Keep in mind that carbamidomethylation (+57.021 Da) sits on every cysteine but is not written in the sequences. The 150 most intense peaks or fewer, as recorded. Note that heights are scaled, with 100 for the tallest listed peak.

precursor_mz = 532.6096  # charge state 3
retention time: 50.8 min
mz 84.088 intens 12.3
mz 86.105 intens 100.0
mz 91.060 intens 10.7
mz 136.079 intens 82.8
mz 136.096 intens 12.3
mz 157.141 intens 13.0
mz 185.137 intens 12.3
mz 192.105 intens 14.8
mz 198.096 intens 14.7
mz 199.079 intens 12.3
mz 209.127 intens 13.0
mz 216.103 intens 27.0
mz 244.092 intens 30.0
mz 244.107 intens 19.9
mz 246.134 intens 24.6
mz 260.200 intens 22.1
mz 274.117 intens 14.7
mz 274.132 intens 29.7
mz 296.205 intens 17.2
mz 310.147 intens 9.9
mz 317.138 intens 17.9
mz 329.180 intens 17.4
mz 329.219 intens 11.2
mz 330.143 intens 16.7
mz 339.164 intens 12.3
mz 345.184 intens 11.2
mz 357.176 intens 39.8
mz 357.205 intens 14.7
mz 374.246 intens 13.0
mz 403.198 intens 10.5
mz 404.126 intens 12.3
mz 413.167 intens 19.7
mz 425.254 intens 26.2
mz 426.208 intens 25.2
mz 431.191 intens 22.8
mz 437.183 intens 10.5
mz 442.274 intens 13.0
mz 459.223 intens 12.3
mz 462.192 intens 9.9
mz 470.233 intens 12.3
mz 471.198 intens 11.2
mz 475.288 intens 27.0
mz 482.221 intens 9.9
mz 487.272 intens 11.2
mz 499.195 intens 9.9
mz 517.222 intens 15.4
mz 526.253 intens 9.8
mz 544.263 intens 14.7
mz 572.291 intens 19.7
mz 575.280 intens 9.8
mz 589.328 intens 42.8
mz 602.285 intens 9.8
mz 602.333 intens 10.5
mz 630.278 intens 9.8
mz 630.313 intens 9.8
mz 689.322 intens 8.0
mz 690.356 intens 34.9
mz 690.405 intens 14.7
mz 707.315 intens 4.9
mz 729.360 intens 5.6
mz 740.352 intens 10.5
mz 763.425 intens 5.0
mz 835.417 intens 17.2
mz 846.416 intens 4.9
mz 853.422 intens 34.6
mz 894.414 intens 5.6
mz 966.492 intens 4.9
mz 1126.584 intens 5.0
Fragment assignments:
260.20,y2 +IK
374.25,y3 +N
475.29,y4 +T
589.33,y5 +N
690.36,y6 +T
853.42,y7 +Y
966.49,y8 +I
1126.58,y9 +C
357.18,b4
630.28,b6 +LC
357.21,y3-NH3
572.29,y5-NH3
835.42,y7-H2O
339.16,b4-H2O
329.18,a4
244.09,internal AGD
330.14,internal NTN
431.19,internal TNTN
437.18,internal CIY
Likeliest peptide: IAGDLCIYTNTNIK, 99%
Mods: only the fixed ones
Elemental formula: C69H114N18O23S
Calculated monoisotopic mass: 1594.8025 Da
Bonds covered: 9 of 13
Source protein: ATP-dependent protease subunit HslV (hslV, O25253)
Location: 163-176
Species: Helicobacter pylori
Precursor neutral mass: 1594.807 Da
Stretches of unproven order: I1-D4, I13-K14

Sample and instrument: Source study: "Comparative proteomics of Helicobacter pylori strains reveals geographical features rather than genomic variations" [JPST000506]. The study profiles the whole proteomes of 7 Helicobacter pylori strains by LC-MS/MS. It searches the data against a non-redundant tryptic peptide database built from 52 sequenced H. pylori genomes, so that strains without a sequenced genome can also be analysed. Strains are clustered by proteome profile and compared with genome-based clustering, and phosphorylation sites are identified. Conditions of this sample: organism: Helicobacter pylori. The proteins were cleaved with trypsin.